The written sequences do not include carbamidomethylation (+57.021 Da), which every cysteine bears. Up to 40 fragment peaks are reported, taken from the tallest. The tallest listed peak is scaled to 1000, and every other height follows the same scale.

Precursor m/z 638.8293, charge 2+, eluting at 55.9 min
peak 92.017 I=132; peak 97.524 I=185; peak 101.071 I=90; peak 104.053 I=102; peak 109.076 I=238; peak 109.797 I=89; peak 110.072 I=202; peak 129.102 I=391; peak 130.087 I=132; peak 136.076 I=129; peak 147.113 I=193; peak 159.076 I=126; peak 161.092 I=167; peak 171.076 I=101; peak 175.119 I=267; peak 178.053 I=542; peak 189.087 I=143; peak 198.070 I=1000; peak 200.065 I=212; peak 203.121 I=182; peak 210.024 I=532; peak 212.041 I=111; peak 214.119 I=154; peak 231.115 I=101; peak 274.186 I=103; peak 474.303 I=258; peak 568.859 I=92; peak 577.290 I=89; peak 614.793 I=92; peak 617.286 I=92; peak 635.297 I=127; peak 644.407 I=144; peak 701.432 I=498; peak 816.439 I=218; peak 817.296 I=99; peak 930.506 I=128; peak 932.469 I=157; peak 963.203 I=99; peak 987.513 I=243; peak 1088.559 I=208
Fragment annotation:
161.092,a2
171.076,b2-H2O
175.119,y1
189.087,b2
274.186,y2
474.303,y4
644.407,y6
701.432,y7
930.506,y9
987.513,y10
1088.559,y11
Sequence: STTGNDGGITVVR
Posterior probability: 99%
Other contenders: -
Modified residues: none; Matched intensity: 28%; Bonds covered: 8 of 12; Neutral mass: 1275.644 Da; Order taken from the database: S1-T2, N5-D6, G8-I9, T10-V11

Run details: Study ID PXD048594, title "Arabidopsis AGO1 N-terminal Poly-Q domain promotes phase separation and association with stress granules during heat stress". Material from Arabidopsis thaliana was analysed. Recorded for this sample: material: seedlings, GFP immunoprecipitate. The proteins were cleaved with trypsin. The spectra were recorded on Q Exactive Plus.